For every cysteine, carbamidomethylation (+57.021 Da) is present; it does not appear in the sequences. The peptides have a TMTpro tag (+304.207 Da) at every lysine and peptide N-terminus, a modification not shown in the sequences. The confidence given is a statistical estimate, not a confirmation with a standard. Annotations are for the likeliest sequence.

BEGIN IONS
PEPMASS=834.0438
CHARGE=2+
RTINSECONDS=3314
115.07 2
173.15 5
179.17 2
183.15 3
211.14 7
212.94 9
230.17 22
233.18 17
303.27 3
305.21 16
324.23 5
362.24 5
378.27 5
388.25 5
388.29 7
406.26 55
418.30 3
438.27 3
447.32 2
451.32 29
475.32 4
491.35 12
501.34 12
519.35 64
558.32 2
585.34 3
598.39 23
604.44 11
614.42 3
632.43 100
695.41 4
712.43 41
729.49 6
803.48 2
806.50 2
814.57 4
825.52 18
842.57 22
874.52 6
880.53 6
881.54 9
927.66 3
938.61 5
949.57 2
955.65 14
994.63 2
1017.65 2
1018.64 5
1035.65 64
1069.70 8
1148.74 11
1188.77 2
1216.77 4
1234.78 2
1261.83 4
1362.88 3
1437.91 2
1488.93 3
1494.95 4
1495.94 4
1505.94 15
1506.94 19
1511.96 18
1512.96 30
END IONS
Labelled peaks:
ion	m/z
b3	632.43
b2	519.35
y6	1035.65
b1	406.26
y3	712.43
y1	451.32
y2	598.39
b5	842.57
y4	825.52
cleaved tag	305.21
b6	955.65
a2	491.35
b2-H2O	501.34
y7	1148.74
a3	604.44
b7	1069.70
LP internal	211.14
b4	729.49
ILP internal	324.23
y5	938.61
a1	378.27
y6-NH3	1018.64
a5	814.57
y3-NH3	695.41
b8	1216.77
y8	1261.83
PLIN internal	438.27
LP-CO internal	183.15
PLINF internal	585.34
a6	927.66
b3-H2O	614.42
a8	1188.77
Likeliest peptide: TILPLINFK
Estimated confidence: confident, 99%
Molecular formula: C68[13C]14H137N13[15N]4O18 | Share of listed intensity explained: 72% | Bonds covered: 8 of 8 | Neutral mass: 1666.073 Da | Stretches of unproven order: none

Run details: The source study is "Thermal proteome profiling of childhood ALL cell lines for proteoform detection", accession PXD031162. In terms of species, the sample is from Homo sapiens. Experimental condition: material: cells; health: childhood B cell precursor acute lymphoblastic leukemia; extract: soluble protein after heat treatment; fraction: 57. The digestion used trypsin. Run on Q Exactive HF, fragmented with HCD.